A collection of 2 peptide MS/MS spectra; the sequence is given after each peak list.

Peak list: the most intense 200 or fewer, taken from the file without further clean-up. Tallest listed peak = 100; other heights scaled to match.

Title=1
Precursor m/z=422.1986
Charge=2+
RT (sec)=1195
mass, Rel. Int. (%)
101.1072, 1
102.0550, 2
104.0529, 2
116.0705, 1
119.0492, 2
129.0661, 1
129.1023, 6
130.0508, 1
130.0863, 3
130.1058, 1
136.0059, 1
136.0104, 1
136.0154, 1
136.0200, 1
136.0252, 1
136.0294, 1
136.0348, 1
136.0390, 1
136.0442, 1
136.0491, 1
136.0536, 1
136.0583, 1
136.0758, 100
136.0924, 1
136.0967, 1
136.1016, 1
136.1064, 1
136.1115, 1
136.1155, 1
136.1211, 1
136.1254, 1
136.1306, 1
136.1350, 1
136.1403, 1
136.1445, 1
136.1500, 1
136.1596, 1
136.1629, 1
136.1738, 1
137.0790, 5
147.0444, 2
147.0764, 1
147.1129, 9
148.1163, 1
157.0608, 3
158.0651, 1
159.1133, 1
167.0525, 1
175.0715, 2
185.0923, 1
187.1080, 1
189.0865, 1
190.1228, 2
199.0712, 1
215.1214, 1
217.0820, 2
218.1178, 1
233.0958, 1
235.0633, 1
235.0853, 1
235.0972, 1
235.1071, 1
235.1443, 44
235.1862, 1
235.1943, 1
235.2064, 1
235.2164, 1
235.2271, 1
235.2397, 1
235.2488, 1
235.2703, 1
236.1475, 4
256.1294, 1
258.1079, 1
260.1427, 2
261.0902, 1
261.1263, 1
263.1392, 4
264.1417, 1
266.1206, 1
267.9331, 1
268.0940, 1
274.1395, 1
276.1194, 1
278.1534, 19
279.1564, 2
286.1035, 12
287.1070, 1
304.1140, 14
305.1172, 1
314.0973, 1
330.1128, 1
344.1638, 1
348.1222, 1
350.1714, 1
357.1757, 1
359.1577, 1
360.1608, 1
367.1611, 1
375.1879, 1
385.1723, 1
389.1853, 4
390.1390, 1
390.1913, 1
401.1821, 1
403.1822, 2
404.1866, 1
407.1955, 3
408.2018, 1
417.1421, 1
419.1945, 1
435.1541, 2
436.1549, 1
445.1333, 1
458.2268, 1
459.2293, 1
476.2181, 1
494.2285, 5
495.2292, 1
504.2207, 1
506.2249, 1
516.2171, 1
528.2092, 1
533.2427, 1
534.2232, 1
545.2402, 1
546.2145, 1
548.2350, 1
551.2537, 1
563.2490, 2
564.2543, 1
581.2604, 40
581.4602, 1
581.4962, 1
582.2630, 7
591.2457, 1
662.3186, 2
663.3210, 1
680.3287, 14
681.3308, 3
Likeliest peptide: YVSSEMK
Confidence: 98%
Mods: none
Bonds covered: 6 of 6
Organism: Plasmodium falciparum
Peak assignments:
101.1072,imm(K)
102.0550,imm(E)
104.0529,imm(M)
129.1023,y1-H2O
130.0863,y1-NH3
130.1058,y1-H2O isotope
136.0758,imm(Y)
147.0764,int. SS-CO
147.1129,y1
148.1163,y1 isotope
157.0608,int. SS-H2O
158.0651,int. SS-H2O isotope
159.1133,int. VS-CO
175.0715,int. SS
187.1080,int. VS
189.0865,int. SE-CO
199.0712,int. SE-H2O
217.0820,int. SE
233.0958,int. EM-CO
235.1443,a2
256.1294,int. VSS-H2O
260.1427,y2-H2O
261.0902,int. EM
261.1263,y2-NH3
263.1392,b2
264.1417,b2 isotope
274.1395,int. VSS
278.1534,y2
279.1564,y2 isotope
286.1035,int. SSE-H2O
287.1070,int. SSE-H2O isotope
304.1140,int. SSE
305.1172,int. SSE isotope
330.1128,int. SEM-H2O
348.1222,int. SEM
350.1714,b3
389.1853,y3-H2O
390.1913,y3-H2O isotope
403.1822,int. VSSE
404.1866,int. VSSE isotope
407.1955,y3
408.2018,y3 isotope
419.1945,b4-H2O
435.1541,int. SSEM
436.1549,int. SSEM isotope
476.2181,y4-H2O
494.2285,y4
495.2292,y4 isotope
548.2350,b5-H2O
563.2490,y5-H2O
564.2543,y5-H2O isotope
581.2604,y5
582.2630,y5 isotope
662.3186,y6-H2O
663.3210,y6-H2O isotope
680.3287,y6
681.3308,y6 isotope

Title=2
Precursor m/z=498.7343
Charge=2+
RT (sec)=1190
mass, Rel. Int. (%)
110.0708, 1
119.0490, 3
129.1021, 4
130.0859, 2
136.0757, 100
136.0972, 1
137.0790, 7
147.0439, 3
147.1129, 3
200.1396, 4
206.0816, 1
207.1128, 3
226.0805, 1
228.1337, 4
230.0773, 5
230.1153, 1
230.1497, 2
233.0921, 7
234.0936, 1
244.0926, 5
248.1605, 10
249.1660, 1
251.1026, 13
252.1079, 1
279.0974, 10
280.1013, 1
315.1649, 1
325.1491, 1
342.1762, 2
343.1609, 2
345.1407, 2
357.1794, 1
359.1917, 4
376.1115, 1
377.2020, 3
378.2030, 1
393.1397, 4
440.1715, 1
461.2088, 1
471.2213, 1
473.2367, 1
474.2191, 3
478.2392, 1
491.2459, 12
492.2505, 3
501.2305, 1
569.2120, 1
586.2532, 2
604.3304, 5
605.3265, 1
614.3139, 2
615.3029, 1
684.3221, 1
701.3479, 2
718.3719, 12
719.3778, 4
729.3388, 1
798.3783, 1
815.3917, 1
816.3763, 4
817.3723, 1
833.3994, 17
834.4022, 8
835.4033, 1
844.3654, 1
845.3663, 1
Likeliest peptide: YDNINETK
Confidence: 99%
Mods: none
Bonds covered: 7 of 7
Organism: Plasmodium falciparum
Peak assignments:
129.1021,y1-H2O
130.0859,y1-NH3
136.0757,imm(Y)
137.0790,imm(Y) isotope
147.1129,y1
200.1396,int. NI-CO
226.0805,int. NE-H2O
228.1337,int. NI
230.0773,int. DN
230.1497,y2-H2O
244.0926,int. NE
248.1605,y2
249.1660,y2 isotope
251.1026,a2
252.1079,a2 isotope
279.0974,b2
280.1013,b2 isotope
342.1762,int. NIN
343.1609,int. DNI
345.1407,int. NET
357.1794,int. INE
359.1917,y3-H2O
376.1115,b3-NH3
377.2020,y3
378.2030,y3 isotope
393.1397,b3
471.2213,int. NINE
473.2367,y4-H2O
474.2191,y4-NH3
491.2459,y4
492.2505,y4 isotope
604.3304,y5
701.3479,y6-NH3
718.3719,y6
719.3778,y6 isotope
815.3917,y7-H2O
816.3763,y7-NH3
817.3723,y7-NH3 isotope
833.3994,y7
834.4022,y7 isotope
835.4033,y7 2nd isotope

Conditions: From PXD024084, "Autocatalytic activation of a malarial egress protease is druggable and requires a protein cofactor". The sample was taken from Plasmodium falciparum 3D7. The protein sample was treated with trypsin for digestion. Recorded with HCD fragmentation (instrument: Orbitrap Fusion Lumos).